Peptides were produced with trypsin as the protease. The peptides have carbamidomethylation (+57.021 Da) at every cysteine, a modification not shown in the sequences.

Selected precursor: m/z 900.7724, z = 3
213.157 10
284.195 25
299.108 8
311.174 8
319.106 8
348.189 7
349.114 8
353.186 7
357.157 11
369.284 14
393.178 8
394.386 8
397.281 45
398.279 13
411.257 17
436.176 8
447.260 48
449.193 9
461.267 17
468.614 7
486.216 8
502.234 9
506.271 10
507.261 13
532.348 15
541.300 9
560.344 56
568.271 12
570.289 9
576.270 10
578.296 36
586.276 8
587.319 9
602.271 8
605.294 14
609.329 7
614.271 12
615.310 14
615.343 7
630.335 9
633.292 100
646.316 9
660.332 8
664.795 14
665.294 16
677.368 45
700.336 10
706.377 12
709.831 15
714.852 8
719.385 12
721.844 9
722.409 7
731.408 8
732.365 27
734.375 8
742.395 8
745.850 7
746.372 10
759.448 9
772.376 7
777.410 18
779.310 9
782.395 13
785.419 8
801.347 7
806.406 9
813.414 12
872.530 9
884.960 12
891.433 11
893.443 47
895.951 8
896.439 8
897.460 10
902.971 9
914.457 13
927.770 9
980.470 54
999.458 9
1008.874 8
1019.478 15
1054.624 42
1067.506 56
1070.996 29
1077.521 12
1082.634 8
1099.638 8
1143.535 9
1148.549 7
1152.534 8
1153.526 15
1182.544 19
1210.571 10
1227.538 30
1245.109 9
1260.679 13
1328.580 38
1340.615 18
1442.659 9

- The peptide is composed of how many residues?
  The peptide has 24 residues.

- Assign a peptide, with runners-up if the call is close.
  VIALYPTLVECITCSSSEVCSALK
ID confidence: 0.90
Competing matches: none

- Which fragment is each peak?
  213.16 b2
284.20 b3
319.11 internal CSA
348.19 internal ALY
349.11 internal TCS
369.28 a4
397.28 b4
411.26 internal PTLV
502.23 internal LVEC
532.35 a5
560.34 b5
578.30 y5
614.27 y11^2
660.33 y6-17
664.80 y12^2
665.29 y12^2+i
677.37 y6
700.34 internal PTLVEC
801.35 y14^2
806.41 y7
893.44 y8
980.47 y9
1067.51 y10
1071.00 y19^2
1099.64 b10
1143.54 y20-18^2
1152.53 y20^2
1227.54 y11
1328.58 y12

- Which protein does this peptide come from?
  Protein MON2 homolog (MON2, Q7Z3U7), residues 1672 to 1695.